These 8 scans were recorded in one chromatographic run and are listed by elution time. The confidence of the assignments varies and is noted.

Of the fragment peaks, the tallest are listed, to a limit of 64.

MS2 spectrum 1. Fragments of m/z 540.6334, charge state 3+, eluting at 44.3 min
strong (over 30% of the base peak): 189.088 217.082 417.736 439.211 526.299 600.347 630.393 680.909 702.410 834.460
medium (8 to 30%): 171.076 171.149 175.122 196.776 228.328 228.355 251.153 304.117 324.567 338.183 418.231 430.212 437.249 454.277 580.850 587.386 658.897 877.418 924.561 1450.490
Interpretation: SESLHVSHILQK[Carbamyl]AK
Est. probability: 0.25
Alternative assignments: SESLHVSHILQKAK[Carbamyl], 0.05
The doubt is over which residue is modified.
Observed mass: 1618.878 Da
Identified fragments for the leading candidate: 189.088 a2 | 217.082 b2 | 630.393 y5 | 702.410 y12^2 | 439.211 b8^2 | 877.418 b8 | 430.212 b8-H2O^2 | 658.897 y11^2 | 338.183 internal SLH | 304.117 b3 | 437.249 internal SLHV

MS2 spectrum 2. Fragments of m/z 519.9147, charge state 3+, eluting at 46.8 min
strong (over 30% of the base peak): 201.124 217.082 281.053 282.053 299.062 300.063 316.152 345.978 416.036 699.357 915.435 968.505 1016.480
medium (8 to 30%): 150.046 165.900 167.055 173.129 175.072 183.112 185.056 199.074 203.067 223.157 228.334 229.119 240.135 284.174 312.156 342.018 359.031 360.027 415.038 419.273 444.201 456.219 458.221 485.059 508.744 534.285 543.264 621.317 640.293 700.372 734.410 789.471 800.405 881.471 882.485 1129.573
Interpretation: DSEGTVSFLSDSGKK at M+1
Est. probability: 0.90
Theoretical neutral mass: 1555.7366 Da
Share of listed intensity explained: 14%
Bond coverage: 6 of 14
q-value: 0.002
Observed mass: 1556.722 Da (M+1 peak)
Identified fragments: 968.505 y9 | 734.410 y7 | 621.317 y6 | 175.072 a2 | 203.067 b2 | 185.056 b2-H2O | 881.471 y8 | 534.285 y5

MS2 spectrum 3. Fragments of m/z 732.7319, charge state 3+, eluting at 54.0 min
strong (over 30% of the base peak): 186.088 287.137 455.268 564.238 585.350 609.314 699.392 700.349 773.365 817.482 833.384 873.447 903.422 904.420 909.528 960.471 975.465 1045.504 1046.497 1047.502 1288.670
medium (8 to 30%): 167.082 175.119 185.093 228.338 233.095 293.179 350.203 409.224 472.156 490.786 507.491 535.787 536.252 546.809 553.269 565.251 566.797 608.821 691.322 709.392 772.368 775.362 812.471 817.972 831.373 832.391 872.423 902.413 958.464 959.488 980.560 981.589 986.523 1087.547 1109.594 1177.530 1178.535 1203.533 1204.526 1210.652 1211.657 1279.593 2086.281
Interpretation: APEEHPVLLTEAPLNPKANR
Est. probability: 0.99
Theoretical neutral mass: 2195.1699 Da
Share of listed intensity explained: 29%
Bond coverage: 10 of 19
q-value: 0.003
Observed mass: 2195.174 Da
Identified fragments: 909.528 y8 | 585.350 y5 | 455.268 y8^2 | 873.447 b8 | 699.392 y6 | 564.238 b5 | 980.560 y9 | 1211.657 y11 M+1 | 986.523 b9 | 350.203 y6^2 | 1109.594 y10 | 490.786 y9^2 | 812.471 y7 | 175.119 y1 | 1210.652 y11 | 293.179 y5^2 | 608.821 b11^2

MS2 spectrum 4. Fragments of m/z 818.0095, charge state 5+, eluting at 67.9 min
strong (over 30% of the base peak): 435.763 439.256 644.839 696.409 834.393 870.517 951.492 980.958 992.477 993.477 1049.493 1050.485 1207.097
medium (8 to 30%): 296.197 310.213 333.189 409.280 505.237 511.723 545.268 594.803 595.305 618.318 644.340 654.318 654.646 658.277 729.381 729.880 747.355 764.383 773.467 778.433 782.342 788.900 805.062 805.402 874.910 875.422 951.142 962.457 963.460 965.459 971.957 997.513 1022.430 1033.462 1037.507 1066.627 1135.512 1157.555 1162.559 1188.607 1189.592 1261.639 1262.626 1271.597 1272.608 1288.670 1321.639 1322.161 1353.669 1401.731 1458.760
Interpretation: YASIC[Carbamidomethyl]QQNGIVPIVEPEILPDGDHDLKRC[Carbamidomethyl]QYVTEK at M+1
Est. probability: 0.90
Theoretical neutral mass: 4084.0034 Da
Share of listed intensity explained: 22%
Bond coverage: 9 of 34
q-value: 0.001
Observed mass: 4085.011 Da (M+1 peak)
Identified fragments: 980.958 y16^2 | 1207.097 y20^2 | 805.402 y20^3 M+1 | 1262.626 y21-H2O^2 | 1022.430 b9 | 951.142 y24^3 | 654.646 y16^3 M+1 | 1135.512 b10 | 1037.507 y17^2 | 805.062 y20^3 | 1271.597 y21^2 | 654.318 y16^3 | 874.910 y14^2 | 788.900 y12^2 | 971.957 y16-H2O^2

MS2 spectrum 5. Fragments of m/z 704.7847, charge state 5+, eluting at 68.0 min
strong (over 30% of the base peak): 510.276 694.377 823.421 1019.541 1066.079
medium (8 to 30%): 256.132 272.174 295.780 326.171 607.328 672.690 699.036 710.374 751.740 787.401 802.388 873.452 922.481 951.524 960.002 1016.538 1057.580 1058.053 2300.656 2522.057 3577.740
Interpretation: VLPTHDASKVKASGPGLNTTGVPASLPVEFTIDAK at M+2
Est. probability: 0.60
Observed mass: 3518.887 Da (M+2 peak)
Identified fragments: 1019.541 y9 | 510.276 y9^2 | 823.421 y7 | 1066.079 b22^2 | 694.377 y6 | 1016.538 b21^2 | 922.481 y8 | 256.132 internal PAS | 326.171 internal PVE

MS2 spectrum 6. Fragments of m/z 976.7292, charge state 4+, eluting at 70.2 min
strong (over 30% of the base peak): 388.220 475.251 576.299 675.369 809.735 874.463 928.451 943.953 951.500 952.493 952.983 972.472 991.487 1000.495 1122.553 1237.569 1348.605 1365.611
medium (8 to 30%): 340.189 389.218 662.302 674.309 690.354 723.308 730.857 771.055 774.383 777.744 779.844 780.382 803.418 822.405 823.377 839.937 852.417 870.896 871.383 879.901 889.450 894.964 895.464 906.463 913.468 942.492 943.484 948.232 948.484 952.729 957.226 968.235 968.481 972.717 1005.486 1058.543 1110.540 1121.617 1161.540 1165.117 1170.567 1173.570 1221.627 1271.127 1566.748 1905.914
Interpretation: RAPS[Phospho]VANIGSHC[Carbamidomethyl]DLSLKIPEISIQDM[Oxidation]TAQVTSPSGK
Est. probability: 0.80
Observed mass: 3902.888 Da
Identified fragments: 388.220 y4 | 576.299 y6 | 1365.611 y13 | 1237.569 y12 | 475.251 y5 | 952.983 y18^2 | 675.369 y7 | 951.500 b18-H3PO4^2 | 874.463 y9 | 943.953 b17^2 | 1000.495 b18^2 | 991.487 b18-H2O^2 | 1122.553 y11 | 972.472 prec-NH3^4 | 928.451 b9-H2O | 1348.605 y13-NH3 | 803.418 y8 | 340.189 internal IPE | 1173.570 y12-CH4SO | 895.464 b17-H3PO4^2 M+1 | 723.308 b13^2 | 1221.627 y23-NH3^2 | 1165.117 y22-NH3^2 | 972.717 prec-NH3^4 M+1 | 674.309 b13-H3PO4^2 | 730.857 b14-H3PO4^2 | 780.382 b21^3 | 879.901 b16^2 | 1058.543 y11-CH4SO | 870.896 b16-H2O^2 | 774.383 b15-H3PO4^2 | 871.383 b16-NH3^2 | 662.302 b6 | 779.844 b14^2 | 894.964 b17-H3PO4^2

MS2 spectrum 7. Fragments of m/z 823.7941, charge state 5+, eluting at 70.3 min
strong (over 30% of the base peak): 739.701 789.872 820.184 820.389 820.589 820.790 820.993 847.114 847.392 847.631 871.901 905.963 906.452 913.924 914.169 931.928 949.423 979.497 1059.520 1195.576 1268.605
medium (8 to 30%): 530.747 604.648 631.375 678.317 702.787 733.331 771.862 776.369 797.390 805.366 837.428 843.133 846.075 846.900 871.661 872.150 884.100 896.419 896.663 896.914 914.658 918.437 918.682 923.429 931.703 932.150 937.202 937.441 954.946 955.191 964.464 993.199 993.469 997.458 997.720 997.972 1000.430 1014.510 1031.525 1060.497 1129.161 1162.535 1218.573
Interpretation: KGLAYC[Carbamidomethyl]ETHYNQLFGDVC[Carbamidomethyl]FHC[Carbamidomethyl]NRVIEGDVVSALNK at M+1
Est. probability: 0.90
Theoretical neutral mass: 4112.9295 Da
Share of listed intensity explained: 44%
Bond coverage: 12 of 34
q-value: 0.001
Observed mass: 4113.934 Da (M+1 peak)
Identified fragments: 820.589 prec-NH3^5 M+2 | 820.790 prec-NH3^5 M+3 | 820.389 prec-NH3^5 M+1 | 820.184 prec-NH3^5 | 949.423 b16^2 | 1059.520 y18^2 | 905.963 y16^2 | 739.701 y19^3 | 1268.605 y22^2 | 789.872 b13^2 | 979.497 y17^2 | 733.331 b12^2 | 530.747 b9^2 | 923.429 b8 | 846.075 y22^3 | 837.428 y15^2 | 1060.497 b9 | 805.366 b7-NH3 | 631.375 y6 | 1031.525 y10 | 1014.510 y10-NH3 | 964.464 y25^3

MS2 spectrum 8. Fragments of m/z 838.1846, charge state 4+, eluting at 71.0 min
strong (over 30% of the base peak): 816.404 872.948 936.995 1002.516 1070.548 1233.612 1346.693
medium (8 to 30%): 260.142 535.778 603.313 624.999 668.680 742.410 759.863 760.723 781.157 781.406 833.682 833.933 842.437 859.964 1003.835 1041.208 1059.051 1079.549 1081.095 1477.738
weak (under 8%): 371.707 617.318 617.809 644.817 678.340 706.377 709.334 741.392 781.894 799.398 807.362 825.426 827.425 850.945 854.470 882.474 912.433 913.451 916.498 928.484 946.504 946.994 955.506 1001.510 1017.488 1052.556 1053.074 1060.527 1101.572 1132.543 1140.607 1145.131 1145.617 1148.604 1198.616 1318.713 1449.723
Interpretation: VAKGDVNDNFQ[Deamidated]GVLQNVRFVFGTTPEDILR
Est. probability: 0.65
Alternative assignments: VAKGDVNDNFQGVLQ[Deamidated]NVRFVFGTTPEDILR, 0.10; VAKGDVNDN[Deamidated]FQGVLQNVRFVFGTTPEDILR, 0.10
The doubt is over which residue is modified.
Observed mass: 3348.709 Da
Identified fragments for the leading candidate: 742.410 y6 | 1081.095 y19^2 | 833.933 prec-NH3^4 | 833.682 prec-H2O^4 | 1145.617 y20^2 | 1001.510 y9 | 913.451 b9 | 946.504 y16^2 | 371.707 y6^2 | 882.474 y15^2 | 1148.604 y10 | 799.398 b8 | 1101.572 b20^2 | 1060.527 b10

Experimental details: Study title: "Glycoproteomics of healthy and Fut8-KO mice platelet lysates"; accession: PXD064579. Species: Mus musculus. Sample conditions: material: platelet lysate; extract: HILIC glycopeptide enrichment of tryptic peptides. The digestion used trypsin. Precursors were fragmented using HCD; instrument: Orbitrap Exploris 480.